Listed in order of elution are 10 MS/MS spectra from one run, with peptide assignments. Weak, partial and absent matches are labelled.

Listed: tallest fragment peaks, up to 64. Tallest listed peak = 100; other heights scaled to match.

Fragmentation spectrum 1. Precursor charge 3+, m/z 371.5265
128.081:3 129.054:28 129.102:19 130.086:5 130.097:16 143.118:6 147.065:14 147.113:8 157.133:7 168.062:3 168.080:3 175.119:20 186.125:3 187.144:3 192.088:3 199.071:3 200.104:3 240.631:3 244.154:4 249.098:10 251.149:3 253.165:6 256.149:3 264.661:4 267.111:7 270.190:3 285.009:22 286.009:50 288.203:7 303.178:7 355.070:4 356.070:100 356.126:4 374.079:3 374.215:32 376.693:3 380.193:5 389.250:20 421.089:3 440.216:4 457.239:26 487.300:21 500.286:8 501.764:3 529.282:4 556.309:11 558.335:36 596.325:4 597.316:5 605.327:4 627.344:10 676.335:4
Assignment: EHLQSETIR
ID confidence: high, 90%
Measured neutral mass: 1111.558 Da
Labelled peaks:
128.081 3 none
129.054 28 none
129.102 19 none
130.086 5 none
130.097 16 none
143.118 6 none
147.065 14 none
147.113 8 none
157.133 7 none
168.062 3 none
168.080 3 none
175.119 20 y1
186.125 3 y3-H2O^2
187.144 3 none
192.088 3 none
199.071 3 none
200.104 3 none
240.631 3 none
244.154 4 none
249.098 10 b2-H2O
251.149 3 none
253.165 6 none
256.149 3 none
264.661 4 none
267.111 7 b2
270.190 3 y2-H2O
285.009 22 none
286.009 50 none
288.203 7 y2
303.178 7 none
355.070 4 none
356.070 100 none
356.126 4 none
374.079 3 none
374.215 32 none
376.693 3 none
380.193 5 b3
389.250 20 y3
421.089 3 none
440.216 4 none
457.239 26 none
487.300 21 none
500.286 8 y4-H2O
501.764 3 none
529.282 4 none
556.309 11 none
558.335 36 none
596.325 4 none
597.316 5 none
605.327 4 y5
627.344 10 none
676.335 4 none

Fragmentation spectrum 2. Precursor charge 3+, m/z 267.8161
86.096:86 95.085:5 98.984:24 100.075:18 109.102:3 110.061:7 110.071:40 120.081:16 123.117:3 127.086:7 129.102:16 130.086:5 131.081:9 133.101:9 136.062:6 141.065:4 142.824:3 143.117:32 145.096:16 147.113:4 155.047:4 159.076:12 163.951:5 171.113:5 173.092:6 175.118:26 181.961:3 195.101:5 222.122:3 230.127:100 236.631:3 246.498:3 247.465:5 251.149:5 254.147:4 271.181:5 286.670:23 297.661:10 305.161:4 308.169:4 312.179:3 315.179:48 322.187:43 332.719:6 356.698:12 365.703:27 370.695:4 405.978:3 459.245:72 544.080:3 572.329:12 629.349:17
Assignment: ATGLHFR
ID confidence: very high, 99%
Measured neutral mass: 800.426 Da
Labelled peaks:
86.096 86 imm(L/I)
95.085 5 none
98.984 24 none
100.075 18 none
109.102 3 none
110.061 7 none
110.071 40 imm(H)
120.081 16 imm(F)
123.117 3 none
127.086 7 none
129.102 16 none
130.086 5 none
131.081 9 internal TG-CO
133.101 9 none
136.062 6 none
141.065 4 internal TG-H2O
142.824 3 none
143.117 32 internal GL-CO
145.096 16 a2
147.113 4 none
155.047 4 none
159.076 12 internal TG
163.951 5 none
171.113 5 internal GL
173.092 6 b2
175.118 26 y1
181.961 3 none
195.101 5 none
222.122 3 none
230.127 100 y3^2
236.631 3 none
246.498 3 none
247.465 5 none
251.149 5 internal LH
254.147 4 none
271.181 5 none
286.670 23 y4^2
297.661 10 none
305.161 4 y2-NH3
308.169 4 internal GLH
312.179 3 none
315.179 48 y5^2
322.187 43 y2
332.719 6 none
356.698 12 y6-H2O^2
365.703 27 y6^2
370.695 4 none
405.978 3 none
459.245 72 y3
544.080 3 none
572.329 12 y4
629.349 17 y5

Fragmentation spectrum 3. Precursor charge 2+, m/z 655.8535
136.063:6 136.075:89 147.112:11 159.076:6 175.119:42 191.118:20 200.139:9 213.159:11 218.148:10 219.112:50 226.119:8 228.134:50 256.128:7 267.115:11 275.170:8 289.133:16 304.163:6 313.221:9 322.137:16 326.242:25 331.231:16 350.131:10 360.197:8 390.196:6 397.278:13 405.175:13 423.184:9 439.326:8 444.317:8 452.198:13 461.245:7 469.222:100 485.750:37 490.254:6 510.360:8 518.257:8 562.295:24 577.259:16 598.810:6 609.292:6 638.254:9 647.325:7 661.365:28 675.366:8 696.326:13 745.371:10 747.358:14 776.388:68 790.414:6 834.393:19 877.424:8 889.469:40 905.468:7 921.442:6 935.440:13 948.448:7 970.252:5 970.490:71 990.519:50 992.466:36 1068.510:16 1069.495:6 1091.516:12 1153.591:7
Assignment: GGILPQNIQDQK
ID confidence: very high, 99%
Species: Cricetulus griseus
Measured neutral mass: 1309.692 Da
Labelled peaks:
136.063 6 none
136.075 89 none
147.112 11 y1
159.076 6 none
175.119 42 none
191.118 20 none
200.139 9 a3
213.159 11 none
218.148 10 none
219.112 50 none
226.119 8 none
228.134 50 b3
256.128 7 none
267.115 11 none
275.170 8 y2
289.133 16 none
304.163 6 none
313.221 9 none
322.137 16 none
326.242 25 none
331.231 16 none
350.131 10 none
360.197 8 none
390.196 6 y3
397.278 13 none
405.175 13 none
423.184 9 none
439.326 8 none
444.317 8 none
452.198 13 none
461.245 7 none
469.222 100 none
485.750 37 y8^2
490.254 6 none
510.360 8 none
518.257 8 y4
562.295 24 none
577.259 16 none
598.810 6 none
609.292 6 none
638.254 9 none
647.325 7 none
661.365 28 none
675.366 8 none
696.326 13 none
745.371 10 y6
747.358 14 none
776.388 68 none
790.414 6 none
834.393 19 none
877.424 8 none
889.469 40 none
905.468 7 none
921.442 6 none
935.440 13 none
948.448 7 none
970.252 5 none
970.490 71 y8
990.519 50 none
992.466 36 none
1068.510 16 none
1069.495 6 none
1091.516 12 none
1153.591 7 none

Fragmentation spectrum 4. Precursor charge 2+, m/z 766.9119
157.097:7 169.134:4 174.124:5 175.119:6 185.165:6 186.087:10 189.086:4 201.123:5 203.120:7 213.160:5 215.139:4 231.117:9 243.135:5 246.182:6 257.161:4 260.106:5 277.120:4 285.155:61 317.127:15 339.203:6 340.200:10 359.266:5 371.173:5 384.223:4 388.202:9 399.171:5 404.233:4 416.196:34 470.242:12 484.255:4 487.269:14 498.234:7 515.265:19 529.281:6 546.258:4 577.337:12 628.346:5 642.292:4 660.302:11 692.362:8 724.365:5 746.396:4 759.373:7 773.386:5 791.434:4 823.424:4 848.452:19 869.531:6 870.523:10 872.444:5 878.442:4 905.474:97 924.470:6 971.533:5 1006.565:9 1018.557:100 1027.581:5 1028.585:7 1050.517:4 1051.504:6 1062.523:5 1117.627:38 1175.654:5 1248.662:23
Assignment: VGQMVIGGVDSMLVK
ID confidence: very high, 99%
Measured neutral mass: 1531.809 Da
Labelled peaks:
157.097 7 b2
169.134 4 none
174.124 5 none
175.119 6 none
185.165 6 internal VI-CO
186.087 10 internal GQ
189.086 4 none
201.123 5 none
203.120 7 internal MV-CO
213.160 5 internal VI
215.139 4 none
231.117 9 internal MV
243.135 5 none
246.182 6 y2
257.161 4 a3
260.106 5 internal QM
277.120 4 none
285.155 61 b3
317.127 15 internal GQM
339.203 6 none
340.200 10 none
359.266 5 y3
371.173 5 none
384.223 4 none
388.202 9 a4
399.171 5 b4-NH3
404.233 4 none
416.196 34 b4
470.242 12 none
484.255 4 none
487.269 14 a5
498.234 7 b5-NH3
515.265 19 b5
529.281 6 none
546.258 4 none
577.337 12 y5
628.346 5 b6
642.292 4 none
660.302 11 none
692.362 8 y6
724.365 5 none
746.396 4 none
759.373 7 none
773.386 5 none
791.434 4 y7
823.424 4 none
848.452 19 y8
869.531 6 none
870.523 10 none
872.444 5 none
878.442 4 none
905.474 97 y9
924.470 6 none
971.533 5 none
1006.565 9 none
1018.557 100 y10
1027.581 5 none
1028.585 7 none
1050.517 4 none
1051.504 6 none
1062.523 5 none
1117.627 38 y11
1175.654 5 none
1248.662 23 y12

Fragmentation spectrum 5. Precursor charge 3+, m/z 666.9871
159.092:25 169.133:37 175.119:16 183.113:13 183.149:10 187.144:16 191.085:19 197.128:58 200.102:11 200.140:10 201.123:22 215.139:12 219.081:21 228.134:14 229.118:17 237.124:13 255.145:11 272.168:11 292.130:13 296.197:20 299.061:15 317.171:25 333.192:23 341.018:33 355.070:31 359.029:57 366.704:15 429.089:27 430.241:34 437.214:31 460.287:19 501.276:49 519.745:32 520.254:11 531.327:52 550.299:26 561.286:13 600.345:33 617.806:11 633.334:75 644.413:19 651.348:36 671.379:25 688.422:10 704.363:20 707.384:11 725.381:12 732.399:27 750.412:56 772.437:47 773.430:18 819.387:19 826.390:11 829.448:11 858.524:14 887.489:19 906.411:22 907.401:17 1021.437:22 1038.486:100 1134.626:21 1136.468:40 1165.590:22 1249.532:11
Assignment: HGEIITVLDDSDANWWK
ID confidence: very high, 99%
Measured neutral mass: 1997.939 Da
Labelled peaks:
159.092 25 imm(W)
169.133 37 none
175.119 16 none
183.113 13 none
183.149 10 none
187.144 16 none
191.085 19 none
197.128 58 none
200.102 11 none
200.140 10 none
201.123 22 none
215.139 12 none
219.081 21 none
228.134 14 none
229.118 17 none
237.124 13 none
255.145 11 none
272.168 11 none
292.130 13 none
296.197 20 none
299.061 15 none
317.171 25 b6-H2O^2
333.192 23 y2
341.018 33 none
355.070 31 none
359.029 57 none
366.704 15 b7-H2O^2
429.089 27 none
430.241 34 none
437.214 31 b4
460.287 19 none
501.276 49 none
519.745 32 none
520.254 11 none
531.327 52 none
550.299 26 b5
561.286 13 none
600.345 33 none
617.806 11 none
633.334 75 b6-H2O
644.413 19 none
651.348 36 b6
671.379 25 none
688.422 10 none
704.363 20 y5
707.384 11 none
725.381 12 none
732.399 27 b7-H2O
750.412 56 b7
772.437 47 none
773.430 18 none
819.387 19 y6
826.390 11 none
829.448 11 none
858.524 14 none
887.489 19 none
906.411 22 y7
907.401 17 none
1021.437 22 y8
1038.486 100 none
1134.626 21 none
1136.468 40 y9
1165.590 22 none
1249.532 11 y10

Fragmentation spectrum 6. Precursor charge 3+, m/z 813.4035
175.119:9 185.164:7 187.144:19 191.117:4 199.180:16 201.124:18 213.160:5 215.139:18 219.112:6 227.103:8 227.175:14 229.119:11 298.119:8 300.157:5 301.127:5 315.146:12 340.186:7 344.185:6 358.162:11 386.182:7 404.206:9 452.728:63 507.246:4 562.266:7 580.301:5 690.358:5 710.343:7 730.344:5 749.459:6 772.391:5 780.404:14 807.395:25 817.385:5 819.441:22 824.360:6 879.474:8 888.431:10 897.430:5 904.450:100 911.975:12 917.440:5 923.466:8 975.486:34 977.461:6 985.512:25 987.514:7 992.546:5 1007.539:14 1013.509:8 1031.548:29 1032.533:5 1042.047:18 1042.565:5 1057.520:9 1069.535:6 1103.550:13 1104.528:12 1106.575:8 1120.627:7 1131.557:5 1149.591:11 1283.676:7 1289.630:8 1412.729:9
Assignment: LLADSFPELYWQAPPSYLGDR
ID confidence: high, 90%
Measured neutral mass: 2437.189 Da
Labelled peaks:
175.119 9 y1
185.164 7 none
187.144 19 none
191.117 4 none
199.180 16 a2
201.124 18 none
213.160 5 none
215.139 18 none
219.112 6 none
227.103 8 internal PE
227.175 14 b2
229.119 11 none
298.119 8 none
300.157 5 internal LAD
301.127 5 none
315.146 12 internal WQ
340.186 7 internal PEL
344.185 6 none
358.162 11 none
386.182 7 internal WQA
404.206 9 y7^2
452.728 63 y8^2
507.246 4 none
562.266 7 none
580.301 5 none
690.358 5 none
710.343 7 y6
730.344 5 none
749.459 6 none
772.391 5 none
780.404 14 none
807.395 25 y7
817.385 5 internal PELYWQ
819.441 22 none
824.360 6 none
879.474 8 none
888.431 10 none
897.430 5 none
904.450 100 y8
911.975 12 none
917.440 5 none
923.466 8 none
975.486 34 y9
977.461 6 none
985.512 25 none
987.514 7 none
992.546 5 none
1007.539 14 none
1013.509 8 none
1031.548 29 none
1032.533 5 none
1042.047 18 none
1042.565 5 none
1057.520 9 none
1069.535 6 none
1103.550 13 y10
1104.528 12 none
1106.575 8 none
1120.627 7 none
1131.557 5 b10-H2O
1149.591 11 b10
1283.676 7 none
1289.630 8 y11
1412.729 9 none

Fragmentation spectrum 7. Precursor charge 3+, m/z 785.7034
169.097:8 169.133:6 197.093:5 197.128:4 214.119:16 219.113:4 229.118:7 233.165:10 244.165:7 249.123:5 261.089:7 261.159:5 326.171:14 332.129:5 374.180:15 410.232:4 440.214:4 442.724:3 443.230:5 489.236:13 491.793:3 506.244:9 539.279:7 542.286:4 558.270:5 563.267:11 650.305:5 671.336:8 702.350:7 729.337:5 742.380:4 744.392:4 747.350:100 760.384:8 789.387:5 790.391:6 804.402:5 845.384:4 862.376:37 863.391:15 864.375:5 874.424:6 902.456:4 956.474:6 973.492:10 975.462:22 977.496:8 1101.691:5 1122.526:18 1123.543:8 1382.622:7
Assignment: VNPVEYSIAMEFLDPSGPMMK
ID confidence: very high, 99%
Measured neutral mass: 2354.088 Da
Labelled peaks:
169.097 8 none
169.133 6 internal PV-CO
197.093 5 b2-NH3
197.128 4 internal PV
214.119 16 b2
219.113 4 none
229.118 7 internal VE
233.165 10 internal FL-CO
244.165 7 none
249.123 5 none
261.089 7 internal ME
261.159 5 internal FL
326.171 14 internal PVE
332.129 5 internal AME
374.180 15 y7^2
410.232 4 b4
440.214 4 internal NPVE
442.724 3 none
443.230 5 none
489.236 13 internal PVEY
491.793 3 none
506.244 9 y4
539.279 7 b5
542.286 4 none
558.270 5 none
563.267 11 y5
650.305 5 y6
671.336 8 none
702.350 7 b6
729.337 5 y7-H2O
742.380 4 none
744.392 4 none
747.350 100 y7
760.384 8 none
789.387 5 b7
790.391 6 none
804.402 5 none
845.384 4 none
862.376 37 y8
863.391 15 none
864.375 5 none
874.424 6 none
902.456 4 b8
956.474 6 b9-NH3
973.492 10 b9
975.462 22 y9
977.496 8 none
1101.691 5 none
1122.526 18 y10
1123.543 8 none
1382.622 7 y12

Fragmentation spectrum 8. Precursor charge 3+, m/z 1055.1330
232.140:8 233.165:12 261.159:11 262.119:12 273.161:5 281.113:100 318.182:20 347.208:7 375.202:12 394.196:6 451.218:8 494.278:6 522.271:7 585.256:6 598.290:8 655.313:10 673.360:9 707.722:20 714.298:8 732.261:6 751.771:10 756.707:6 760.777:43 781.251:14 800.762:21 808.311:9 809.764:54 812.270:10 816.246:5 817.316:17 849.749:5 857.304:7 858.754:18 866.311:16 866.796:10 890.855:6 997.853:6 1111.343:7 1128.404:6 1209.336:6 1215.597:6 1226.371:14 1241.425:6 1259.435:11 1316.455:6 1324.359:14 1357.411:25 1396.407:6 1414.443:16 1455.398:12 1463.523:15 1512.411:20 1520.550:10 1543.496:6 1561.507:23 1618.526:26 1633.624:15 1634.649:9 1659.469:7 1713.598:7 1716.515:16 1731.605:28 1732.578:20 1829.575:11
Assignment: VDQIEDLQDQLEDMM(ox)EDANEIQEALGR
ID confidence: very low, 35%
Not ruled out: VDQIEDLQDQLEDM(ox)MEDANEIQEALGR (very low, 25%)
The peaks do not settle the modification site.
Measured neutral mass: 3162.377 Da
Labelled peaks for the leading candidate:
232.140 8 y2
233.165 12 none
261.159 11 none
262.119 12 none
273.161 5 none
281.113 100 none
318.182 20 none
347.208 7 none
375.202 12 none
394.196 6 none
451.218 8 none
494.278 6 none
522.271 7 none
585.256 6 none
598.290 8 none
655.313 10 none
673.360 9 y6
707.722 20 none
714.298 8 none
732.261 6 none
751.771 10 none
756.707 6 none
760.777 43 none
781.251 14 none
800.762 21 none
808.311 9 none
809.764 54 none
812.270 10 none
816.246 5 none
817.316 17 none
849.749 5 none
857.304 7 none
858.754 18 none
866.311 16 none
866.796 10 none
890.855 6 none
997.853 6 none
1111.343 7 none
1128.404 6 none
1209.336 6 none
1215.597 6 y11
1226.371 14 none
1241.425 6 none
1259.435 11 none
1316.455 6 none
1324.359 14 none
1357.411 25 none
1396.407 6 none
1414.443 16 none
1455.398 12 none
1463.523 15 none
1512.411 20 none
1520.550 10 none
1543.496 6 none
1561.507 23 none
1618.526 26 none
1633.624 15 none
1634.649 9 none
1659.469 7 none
1713.598 7 none
1716.515 16 none
1731.605 28 none
1732.578 20 none
1829.575 11 none

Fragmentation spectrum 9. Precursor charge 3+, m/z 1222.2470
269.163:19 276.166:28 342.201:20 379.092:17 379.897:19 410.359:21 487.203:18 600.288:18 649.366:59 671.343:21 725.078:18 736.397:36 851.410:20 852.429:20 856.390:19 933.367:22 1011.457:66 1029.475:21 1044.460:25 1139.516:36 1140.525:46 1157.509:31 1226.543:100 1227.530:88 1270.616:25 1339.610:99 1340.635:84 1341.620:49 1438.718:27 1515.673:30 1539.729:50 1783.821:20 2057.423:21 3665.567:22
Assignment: IIDLEEAEDEIEDIQQEITVLSQC(cam)DSPYITR
ID confidence: high, 90%
Measured neutral mass: 3663.719 Da
Labelled peaks:
269.163 19 none
276.166 28 y2
342.201 20 b3
379.092 17 none
379.897 19 none
410.359 21 none
487.203 18 internal DLEE
600.288 18 none
649.366 59 y5
671.343 21 none
725.078 18 none
736.397 36 y6
851.410 20 y7
852.429 20 none
856.390 19 none
933.367 22 none
1011.457 66 y8
1029.475 21 none
1044.460 25 none
1139.516 36 y9
1140.525 46 y9 13C
1157.509 31 b10
1226.543 100 y10
1227.530 88 none
1270.616 25 b11
1339.610 99 y11
1340.635 84 none
1341.620 49 none
1438.718 27 y12
1515.673 30 none
1539.729 50 y13
1783.821 20 none
2057.423 21 none
3665.567 22 none

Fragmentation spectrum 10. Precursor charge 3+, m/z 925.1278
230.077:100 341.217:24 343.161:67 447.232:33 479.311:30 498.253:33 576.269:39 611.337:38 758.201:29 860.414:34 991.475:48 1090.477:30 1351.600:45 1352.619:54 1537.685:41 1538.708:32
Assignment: NDLPETAVIGLLWTC(cam)VMNAVEWNK
ID confidence: high, 90%
Measured neutral mass: 2772.362 Da
Labelled peaks:
230.077 100 b2
341.217 24 internal AVIG
343.161 67 b3
447.232 33 y3
479.311 30 none
498.253 33 internal PETAV
576.269 39 y4
611.337 38 internal PETAVI
758.201 29 none
860.414 34 y7
991.475 48 y8
1090.477 30 none
1351.600 45 y11
1352.619 54 none
1537.685 41 y12
1538.708 32 none

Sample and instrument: Sample: Cricetulus griseus. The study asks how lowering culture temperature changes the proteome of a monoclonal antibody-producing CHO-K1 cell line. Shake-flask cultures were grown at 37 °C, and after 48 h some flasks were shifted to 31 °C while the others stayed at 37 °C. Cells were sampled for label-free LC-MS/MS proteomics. The protease here was trypsin. Spectra from Orbitrap Eclipse, fragmentation method HCD.